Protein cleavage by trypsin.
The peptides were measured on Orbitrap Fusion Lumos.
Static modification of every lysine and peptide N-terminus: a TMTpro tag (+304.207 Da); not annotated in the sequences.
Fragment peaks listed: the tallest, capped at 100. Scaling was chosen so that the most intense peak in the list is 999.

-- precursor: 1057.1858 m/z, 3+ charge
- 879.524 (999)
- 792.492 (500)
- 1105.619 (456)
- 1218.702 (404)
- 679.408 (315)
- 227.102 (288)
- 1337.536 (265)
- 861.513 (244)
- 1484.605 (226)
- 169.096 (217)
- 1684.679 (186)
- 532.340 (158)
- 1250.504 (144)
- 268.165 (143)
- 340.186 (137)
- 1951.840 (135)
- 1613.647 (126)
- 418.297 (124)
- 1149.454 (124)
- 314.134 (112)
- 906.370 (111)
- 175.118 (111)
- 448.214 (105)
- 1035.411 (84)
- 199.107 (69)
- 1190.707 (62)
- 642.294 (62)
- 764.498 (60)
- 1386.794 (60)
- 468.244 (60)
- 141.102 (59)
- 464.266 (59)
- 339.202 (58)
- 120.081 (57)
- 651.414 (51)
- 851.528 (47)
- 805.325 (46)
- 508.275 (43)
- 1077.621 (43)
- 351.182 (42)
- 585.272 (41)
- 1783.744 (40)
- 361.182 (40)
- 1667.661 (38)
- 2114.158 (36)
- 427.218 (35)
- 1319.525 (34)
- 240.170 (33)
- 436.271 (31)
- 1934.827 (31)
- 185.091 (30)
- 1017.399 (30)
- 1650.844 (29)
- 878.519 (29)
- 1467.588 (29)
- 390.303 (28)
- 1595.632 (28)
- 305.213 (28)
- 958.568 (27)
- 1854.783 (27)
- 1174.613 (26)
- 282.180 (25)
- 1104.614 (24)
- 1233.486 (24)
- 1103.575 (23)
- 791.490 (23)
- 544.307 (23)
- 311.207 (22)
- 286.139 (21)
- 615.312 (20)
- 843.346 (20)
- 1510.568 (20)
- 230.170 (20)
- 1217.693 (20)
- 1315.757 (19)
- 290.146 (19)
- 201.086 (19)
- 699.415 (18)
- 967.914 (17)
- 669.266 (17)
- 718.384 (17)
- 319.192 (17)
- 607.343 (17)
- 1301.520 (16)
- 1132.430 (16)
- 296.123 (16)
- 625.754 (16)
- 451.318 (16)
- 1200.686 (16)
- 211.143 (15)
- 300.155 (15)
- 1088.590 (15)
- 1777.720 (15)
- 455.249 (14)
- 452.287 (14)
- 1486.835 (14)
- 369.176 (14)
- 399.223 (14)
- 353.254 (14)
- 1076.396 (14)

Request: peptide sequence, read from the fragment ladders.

From precursor m/z 1057.1858 and charge 3+, the neutral mass comes to 3168.536 Da.

Here is the y series, read from the C-terminus and starting from water plus a proton (19.018):
y1 175.118: +156.100 = R
y2 290.146: +115.028 = D
y3 361.182: +71.036 = A
y4 448.214: +87.032 = S
y5 585.272: +137.058 = H
y6 642.294: +57.022 = G
y7 805.325: +163.031 = M(+31.99)
y8 906.370: +101.045 = T
y9 1035.411: +129.041 = E
y10 1149.454: +114.043 = N
y11 1250.504: +101.050 = T
y12 1337.536: +87.032 = S
y13 1484.605: +147.069 = F
y14 1613.647: +129.042 = E
y15 1684.679: +71.032 = A
y16 1783.744: +99.065 = V
y17 1854.783: +71.039 = A
y18 1951.840: +97.057 = P
From the last y ion to the intact peptide (MH+): 1217.70 = a stretch of undetermined residues

b ions: N-terminus first, starting mass one proton (1.007):
b1 418.297: +417.290 = L/I with the terminal +304.21
b2 532.340: +114.043 = N
b3 679.408: +147.068 = F
b4 792.492: +113.084 = L/I
b5 879.524: +87.032 = S
b7 1105.619: +226.095 = perhaps E + P (order unknown)
b8 1218.702: +113.083 = L/I
b9 1315.757: +97.055 = P
b10 1386.794: +71.037 = A

So far the sequence reads LNFLS(226.095 Da)LPAVAEFSTNETM(+31.99)GHSADR, with masses in place of the unread parts. I and L are not distinguished.

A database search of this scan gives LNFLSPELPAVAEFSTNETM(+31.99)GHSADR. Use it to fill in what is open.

PE weighs 226.095, for the gap of 226.095.
Its calculated mass is 3168.536 Da, and the precursor gives 3168.536.

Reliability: good
Identified fragments: [(120.081, "imm(F)"), (141.102, "internal-PA-CO"), (169.096, "internal-PA"), (175.118, "y1"), (185.091, "internal-SP"), (199.107, "internal-PE-CO"), (201.086, "internal-AE"), (211.143, "internal-LP"), (227.102, "internal-PE"), (268.165, "internal-PAV"), (282.180, "internal-LPA"), (290.146, "y2"), (296.123, "internal-SPE-H2O"), (300.155, "internal-VAE"), (305.213, "tag ion"), (314.134, "internal-SPE"), (339.202, "internal-PAVA"), (340.186, "internal-PEL"), (361.182, "y3"), (390.303, "a1"), (418.297, "b1"), (427.218, "internal-LSPE"), (448.214, "y4"), (468.244, "internal-PAVAE"), (508.275, "internal-PELPA"), (532.340, "b2"), (585.272, "y5"), (607.343, "internal-PELPAV"), (615.312, "internal-PAVAEF"), (625.754, "y11 2+"), (642.294, "y6"), (651.414, "a3"), (669.266, "y12 2+"), (679.408, "b3"), (764.498, "a4"), (792.492, "b4"), (805.325, "y7"), (851.528, "a5"), (861.513, "b5-H2O"), (879.524, "b5"), (906.370, "y8"), (958.568, "b6-H2O"), (967.914, "y18-NH3 2+"), (1017.399, "y9-H2O"), (1035.411, "y9"), (1077.621, "a7"), (1088.590, "b7-NH3"), (1105.619, "b7"), (1132.430, "y10-NH3"), (1149.454, "y10"), (1190.707, "a8"), (1200.686, "b8-H2O"), (1218.702, "b8"), (1233.486, "y11-NH3"), (1250.504, "y11"), (1315.757, "b9"), (1319.525, "y12-H2O"), (1337.536, "y12"), (1386.794, "b10"), (1467.588, "y13-NH3"), (1484.605, "y13"), (1595.632, "y14-H2O"), (1613.647, "y14"), (1667.661, "y15-NH3"), (1684.679, "y15"), (1783.744, "y16"), (1854.783, "y17"), (1934.827, "y18-NH3"), (1951.840, "y18")]